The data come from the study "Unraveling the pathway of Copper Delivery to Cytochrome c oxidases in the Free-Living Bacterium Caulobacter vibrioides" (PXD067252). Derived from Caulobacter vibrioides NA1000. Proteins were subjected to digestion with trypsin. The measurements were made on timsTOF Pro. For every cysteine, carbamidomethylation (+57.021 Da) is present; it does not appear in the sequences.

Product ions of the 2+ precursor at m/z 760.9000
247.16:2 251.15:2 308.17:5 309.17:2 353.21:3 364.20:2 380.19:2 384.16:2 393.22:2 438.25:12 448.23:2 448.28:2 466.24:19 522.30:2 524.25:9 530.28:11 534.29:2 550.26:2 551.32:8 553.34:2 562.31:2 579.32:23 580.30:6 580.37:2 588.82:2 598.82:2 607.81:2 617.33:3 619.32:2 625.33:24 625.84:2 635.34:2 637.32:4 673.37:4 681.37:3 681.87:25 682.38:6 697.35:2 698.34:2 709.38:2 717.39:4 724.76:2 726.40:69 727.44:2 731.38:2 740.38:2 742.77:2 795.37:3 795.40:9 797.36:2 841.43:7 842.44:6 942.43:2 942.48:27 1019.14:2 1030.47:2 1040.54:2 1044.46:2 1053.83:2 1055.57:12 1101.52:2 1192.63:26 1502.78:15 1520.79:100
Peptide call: SAIGHLTDPVHFAR
Certainty: almost certain, 99%
Other possibilities: none
Precursor error: -2.7 ppm; Intensity explained: 74%; Cleavages seen: 10 of 13; Organism: Caulobacter vibrioides; Residues the ladder does not order: P9-V10, F12-R14
Annotation: y3 (393.22) | y4 (530.28) | y6 (726.40) | y7 (841.43) | y8 (942.48) | y9 (1055.57) | y10 (1192.63) | y11 2+ (625.33) | y12 2+ (681.87) | y13 2+ (717.39) | b5 (466.24) | b6 (579.32) | b8 (795.40) | y6-NH3 (709.38) | b5-H2O (448.23) | a5 (438.25) | prec (1520.79) | int HL (251.15) | int IGH (308.17)